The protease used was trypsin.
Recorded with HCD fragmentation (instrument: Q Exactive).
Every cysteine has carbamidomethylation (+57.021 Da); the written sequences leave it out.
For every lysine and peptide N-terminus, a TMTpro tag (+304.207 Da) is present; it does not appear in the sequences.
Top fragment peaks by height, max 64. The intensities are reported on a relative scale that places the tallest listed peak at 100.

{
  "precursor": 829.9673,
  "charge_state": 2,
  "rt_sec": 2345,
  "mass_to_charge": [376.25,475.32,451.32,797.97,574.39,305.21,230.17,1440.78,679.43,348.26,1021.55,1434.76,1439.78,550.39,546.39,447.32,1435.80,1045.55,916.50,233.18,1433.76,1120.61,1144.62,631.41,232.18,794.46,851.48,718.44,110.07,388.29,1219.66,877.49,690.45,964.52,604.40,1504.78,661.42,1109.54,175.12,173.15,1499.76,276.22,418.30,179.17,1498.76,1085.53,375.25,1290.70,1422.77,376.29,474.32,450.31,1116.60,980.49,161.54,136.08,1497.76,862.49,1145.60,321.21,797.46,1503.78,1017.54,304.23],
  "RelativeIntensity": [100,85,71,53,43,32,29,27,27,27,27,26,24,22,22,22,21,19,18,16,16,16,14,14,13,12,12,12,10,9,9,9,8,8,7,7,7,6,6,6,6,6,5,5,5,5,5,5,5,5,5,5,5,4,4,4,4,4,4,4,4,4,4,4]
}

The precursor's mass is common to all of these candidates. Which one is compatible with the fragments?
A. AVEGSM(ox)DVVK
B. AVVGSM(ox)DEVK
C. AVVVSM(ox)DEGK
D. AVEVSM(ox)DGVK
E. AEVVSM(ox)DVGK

The answer is B.

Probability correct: 0.99
Assignments: 451.32 (y1), 550.39 (y2), 679.43 (y3), 794.46 (y4), 376.25 (b1), 475.32 (b2), 574.39 (b3), 631.41 (b4), 718.44 (b5), 1109.54 (b8), 661.42 (y3-18), 877.49 (y5-64), 964.52 (y6-64), 1021.55 (y7-64), 1120.61 (y8-64), 916.50 (b7-64), 1045.55 (b8-64), 1144.62 (b9-64), 348.26 (a1), 447.32 (a2), 546.39 (a3), 690.45 (a5), 797.97 (p-64(2+)), 305.21 (tag ion)